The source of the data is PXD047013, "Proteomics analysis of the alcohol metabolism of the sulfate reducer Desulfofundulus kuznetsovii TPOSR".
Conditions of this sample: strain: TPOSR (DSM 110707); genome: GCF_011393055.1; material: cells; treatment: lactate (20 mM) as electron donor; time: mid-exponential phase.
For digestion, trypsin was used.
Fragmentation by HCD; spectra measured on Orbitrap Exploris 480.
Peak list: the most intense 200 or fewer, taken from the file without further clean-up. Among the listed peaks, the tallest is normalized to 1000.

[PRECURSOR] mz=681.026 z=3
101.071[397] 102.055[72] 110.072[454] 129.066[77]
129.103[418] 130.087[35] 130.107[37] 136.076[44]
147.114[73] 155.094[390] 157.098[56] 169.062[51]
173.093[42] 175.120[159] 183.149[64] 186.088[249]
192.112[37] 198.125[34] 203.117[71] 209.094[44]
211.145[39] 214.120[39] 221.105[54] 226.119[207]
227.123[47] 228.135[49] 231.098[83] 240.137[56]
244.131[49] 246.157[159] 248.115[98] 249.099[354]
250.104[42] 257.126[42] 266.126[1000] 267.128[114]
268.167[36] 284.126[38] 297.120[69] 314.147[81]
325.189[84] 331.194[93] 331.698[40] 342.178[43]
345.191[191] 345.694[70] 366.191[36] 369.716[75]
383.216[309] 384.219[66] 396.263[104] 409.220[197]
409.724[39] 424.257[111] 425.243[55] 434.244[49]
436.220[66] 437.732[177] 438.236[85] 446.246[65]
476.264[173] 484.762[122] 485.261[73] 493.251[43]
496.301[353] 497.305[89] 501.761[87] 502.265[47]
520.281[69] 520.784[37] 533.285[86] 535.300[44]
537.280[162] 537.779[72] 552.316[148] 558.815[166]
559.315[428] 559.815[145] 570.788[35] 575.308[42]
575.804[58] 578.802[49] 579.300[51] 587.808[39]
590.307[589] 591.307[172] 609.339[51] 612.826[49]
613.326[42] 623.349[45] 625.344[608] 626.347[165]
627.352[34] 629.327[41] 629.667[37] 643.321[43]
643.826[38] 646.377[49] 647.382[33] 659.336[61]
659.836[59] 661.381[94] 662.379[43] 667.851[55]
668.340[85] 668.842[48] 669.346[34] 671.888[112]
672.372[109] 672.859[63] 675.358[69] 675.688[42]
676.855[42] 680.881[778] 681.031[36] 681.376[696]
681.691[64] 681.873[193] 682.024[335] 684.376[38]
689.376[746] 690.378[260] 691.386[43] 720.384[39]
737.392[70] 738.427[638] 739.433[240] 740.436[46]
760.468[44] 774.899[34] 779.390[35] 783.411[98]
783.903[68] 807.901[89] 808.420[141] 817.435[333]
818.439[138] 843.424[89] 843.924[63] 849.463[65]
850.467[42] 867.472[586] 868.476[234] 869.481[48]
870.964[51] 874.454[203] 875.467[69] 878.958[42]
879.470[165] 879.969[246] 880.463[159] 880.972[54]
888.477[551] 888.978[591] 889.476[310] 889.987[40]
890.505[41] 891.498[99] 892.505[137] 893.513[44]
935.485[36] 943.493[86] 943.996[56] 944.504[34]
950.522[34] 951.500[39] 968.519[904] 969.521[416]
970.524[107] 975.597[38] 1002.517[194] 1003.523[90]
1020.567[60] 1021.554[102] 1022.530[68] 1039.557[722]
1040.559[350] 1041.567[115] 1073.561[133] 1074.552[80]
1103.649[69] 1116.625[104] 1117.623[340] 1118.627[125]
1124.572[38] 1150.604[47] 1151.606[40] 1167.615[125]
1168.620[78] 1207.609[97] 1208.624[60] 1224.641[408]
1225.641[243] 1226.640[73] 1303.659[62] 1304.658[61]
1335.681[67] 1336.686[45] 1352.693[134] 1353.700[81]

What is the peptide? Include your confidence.
HQPLGGVQGQATEIEIHAR
Chance of being right: 99%

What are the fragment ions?
b_2 266.13, y_8 968.52, b_7 689.38, y_9 1039.56, y_6 738.43, y_5 625.34, y_17++ iso1 888.98, b_6 590.31, y_7 867.47, y_17++ 888.48, Imm-H 110.07, GV-CO internal 129.10, y_8 iso1 969.52, y_11 1224.64, Imm-Q 101.07, b_2-NH3 249.10, y_4 496.30, y_9 iso1 1040.56, b_8 817.44, y_17++ iso2 889.48, y_3 383.22, b_7 iso1 690.38, QG internal 186.09, y_17-NH3++ 879.97, y_11 iso1 1225.64, y_6 iso1 739.43, y_7 iso1 868.48, QP internal 226.12, b_9 874.45, b_8++ 409.22, b_10 1002.52, b_7++ 345.19, b_9++ 437.73, b_4 476.26, b_6 iso1 591.31, y_17-H2O++ 879.47, y_5 iso1 626.35, b_11++ 537.28, y_1 175.12, y_17-NH3++ iso1 880.46, y_2 246.16, PLGGVQ internal 552.32, b_8 iso1 818.44, y_12 1352.69, b_11 1073.56, y_10 1167.62, y_8++ 484.76, y_9 iso2 1041.57, b_2 iso1 267.13, PLGGV internal 424.26, y_8 iso2 970.52, y_9-H2O 1021.55, y_15++ 783.41, b_2-H2O 248.12, y_11-NH3 1207.61, a_7 661.38, b_10 iso1 1003.52, y_4 iso1 497.31, b_10++ 501.76, y_18-H2O++ 943.49, b_5 533.29, y_12-NH3++ 668.34, b_9++ iso1 438.24, PLGG internal 325.19, TE internal 231.10, y_12 iso1 1353.70, QGQ internal 314.15, y_10 iso1 1168.62, y_6++ 369.72, y_11 iso2 1226.64, EIEI internal 485.26, b_11++ iso1 537.78, Imm-E 102.06, b_7++ iso1 345.69, y_9++ 520.28, y_9-NH3 1022.53, y_12-NH3 1335.68, y_3 iso1 384.22, y_7-H2O 849.46, PL-CO internal 183.15, y_10-NH3++ 575.80, GV internal 157.10, y_18-H2O++ iso1 944.00, y_12-H2O++ 667.85, y_17-NH3++ iso2 880.97, b_12-H2O++ iso1 579.30, VQ internal 228.14, b_12-H2O++ 578.80, y_7++ 434.24, y_11++ 612.83, y_12-NH3++ iso1 668.84, y_7 iso2 869.48, b_10++ iso1 502.27, QP internal iso1 227.12, y_6 iso2 740.44, y_12-NH3 iso1 1336.69, b_10-NH3++ 493.25, GGVQ internal 342.18, b_7 iso2 691.39, a_7 iso1 662.38, b_13-H2O++ 643.32, y_10-H2O++ 575.31, y_11++ iso1 613.33, y_12++ 676.86, AT internal 173.09, y_7-H2O iso1 850.47, b_2-NH3 iso1 250.10, GQA internal 257.13, PL internal 211.15, GGV internal 214.12, b_12++ 587.81, y_8-NH3 951.50, b_8++ iso1 409.72, b_13-H2O++ iso1 643.83, y_3++ 192.11, y_9++ iso1 520.78, GV-CO internal iso1 130.11, precursor+++ 681.03, y_3-NH3 366.19, PLG internal 268.17, y_12-NH3++ iso2 669.35, y_15-NH3++ 774.90, y_18-H2O++ iso2 944.50, QP-CO internal 198.13, y_5 iso2 627.35